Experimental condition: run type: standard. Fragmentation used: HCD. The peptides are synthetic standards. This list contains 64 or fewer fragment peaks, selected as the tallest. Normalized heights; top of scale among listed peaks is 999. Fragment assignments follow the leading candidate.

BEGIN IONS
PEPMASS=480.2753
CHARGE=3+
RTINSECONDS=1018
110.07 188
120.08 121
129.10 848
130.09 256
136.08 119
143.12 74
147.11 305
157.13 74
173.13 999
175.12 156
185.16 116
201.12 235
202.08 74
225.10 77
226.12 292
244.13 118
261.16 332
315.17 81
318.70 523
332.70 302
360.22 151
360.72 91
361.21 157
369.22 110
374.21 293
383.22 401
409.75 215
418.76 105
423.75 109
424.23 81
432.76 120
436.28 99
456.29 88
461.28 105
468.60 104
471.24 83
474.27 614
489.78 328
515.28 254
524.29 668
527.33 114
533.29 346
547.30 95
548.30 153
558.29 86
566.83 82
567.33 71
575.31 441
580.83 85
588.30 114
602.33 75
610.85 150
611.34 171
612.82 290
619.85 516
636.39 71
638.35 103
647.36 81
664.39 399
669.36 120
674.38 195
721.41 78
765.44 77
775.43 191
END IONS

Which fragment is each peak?
147.11 -> y1, 261.16 -> y2, 461.28 -> y4, 575.31 -> y5, 674.38 -> y6, 775.43 -> y7, 619.85 -> y11++, 201.12 -> b2, 456.29 -> b4, 527.33 -> b5, 664.39 -> b6, 332.70 -> b6++, 765.44 -> b7, 383.22 -> b7++, 432.76 -> b8++, 489.78 -> b9++, 533.29 -> b10++, 129.10 -> y1-H2O, 130.09 -> y1-NH3, 244.13 -> y2-NH3, 558.29 -> y5-NH3, 610.85 -> y11-H2O++, 611.34 -> y11-NH3++, 647.36 -> b6-NH3, 374.21 -> b7-H2O++, 423.75 -> b8-H2O++, 524.29 -> b10-H2O++, 580.83 -> b11-H2O++, 638.35 -> b12-NH3++, 173.13 -> a2, 636.39 -> a6, 474.27 -> prec-H2O+++, 202.08 -> int(NS), 315.17 -> int(TVN), 110.07 -> H immonium

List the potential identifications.
SIVRAHTVNSLNK
Confidence: almost certain, 99%